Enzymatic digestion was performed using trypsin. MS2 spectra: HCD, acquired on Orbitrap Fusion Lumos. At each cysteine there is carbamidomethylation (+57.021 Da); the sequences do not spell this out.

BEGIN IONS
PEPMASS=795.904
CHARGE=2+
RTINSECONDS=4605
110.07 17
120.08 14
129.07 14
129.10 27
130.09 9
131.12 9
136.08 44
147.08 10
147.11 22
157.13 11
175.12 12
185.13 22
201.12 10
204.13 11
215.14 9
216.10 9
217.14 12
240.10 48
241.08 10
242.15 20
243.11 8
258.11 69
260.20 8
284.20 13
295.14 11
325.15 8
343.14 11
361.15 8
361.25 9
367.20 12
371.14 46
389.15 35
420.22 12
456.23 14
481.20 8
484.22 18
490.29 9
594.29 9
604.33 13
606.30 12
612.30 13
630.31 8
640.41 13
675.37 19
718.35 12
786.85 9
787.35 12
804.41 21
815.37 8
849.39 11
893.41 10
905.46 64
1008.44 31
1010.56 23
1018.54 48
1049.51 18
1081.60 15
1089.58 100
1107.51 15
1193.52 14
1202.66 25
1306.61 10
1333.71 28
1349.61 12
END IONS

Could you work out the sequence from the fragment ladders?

Neutral mass 1589.793 Da (precursor m/z 795.904, 2+).

y ions read from the C-terminal end; the starting point is water plus a proton (19.018):
y1 147.11: +128.09 = K
y2 260.20: +113.09 = L/I
y3 361.25: +101.05 = T
y4 490.29: +129.04 = E
y5 604.33: +114.04 = N
y6 675.37: +71.04 = A
y7 804.41: +129.04 = E
y8 905.46: +101.05 = T
y9 1018.54: +113.08 = L/I
y10 1089.58: +71.04 = A
y11 1202.66: +113.08 = L/I
y12 1333.71: +131.05 = M
Last y ion to whole peptide (MH+): 257.09 = a gap that fits C(+57.02) + P, or E + Q (order open)

b ladder from the N-terminus, baseline proton = 1.007:
b2 258.11: +257.10 = a gap that fits A + W, or C(+57.02) + P, or E + Q (order open)
b3 389.15: +131.04 = M

That gives [257.10]MLALTEANETLK; these steps do not settle the rest. L stands for leucine or isoleucine, which have the same mass.

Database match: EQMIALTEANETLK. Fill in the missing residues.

257.10 Da is EQ, whose residues add up to 257.101.
Total: 1589.797 Da calculated, 1589.793 Da from the precursor.

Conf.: almost certain, 99%
Peaks accounted for: 147.11 = y1; 260.20 = y2; 361.25 = y3; 490.29 = y4; 604.33 = y5; 675.37 = y6; 804.41 = y7; 905.46 = y8; 1018.54 = y9; 1089.58 = y10; 1202.66 = y11; 1333.71 = y12; 258.11 = b2; 389.15 = b3; 129.10 = y1-18; 130.09 = y1-17; 240.10 = b2-18; 241.08 = b2-17; 371.14 = b3-18; 484.22 = b4-18; 361.15 = a3; 157.13 = internal-IA-28; 185.13 = internal-IA; 215.14 = internal-LT